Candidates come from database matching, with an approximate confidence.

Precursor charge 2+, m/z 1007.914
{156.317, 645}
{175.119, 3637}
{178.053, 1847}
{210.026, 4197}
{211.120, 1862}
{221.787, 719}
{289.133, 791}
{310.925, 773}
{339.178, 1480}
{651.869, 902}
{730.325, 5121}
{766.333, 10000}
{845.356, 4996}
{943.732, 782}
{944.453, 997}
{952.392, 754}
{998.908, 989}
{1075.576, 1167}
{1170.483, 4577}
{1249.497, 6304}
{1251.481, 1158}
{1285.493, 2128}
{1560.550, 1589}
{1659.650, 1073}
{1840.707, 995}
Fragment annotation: nothing assigned
Potential peptides: none found
Precursor neutral mass: 2013.813 Da

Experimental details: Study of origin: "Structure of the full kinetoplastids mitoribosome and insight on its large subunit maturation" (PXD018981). Species listed for the study: Leishmania tarentolae and Trypanosoma cruzi cruzi. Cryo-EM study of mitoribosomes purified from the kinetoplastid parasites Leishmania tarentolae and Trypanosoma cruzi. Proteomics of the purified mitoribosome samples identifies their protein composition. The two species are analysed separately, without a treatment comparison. Instrument of acquisition: Q Exactive.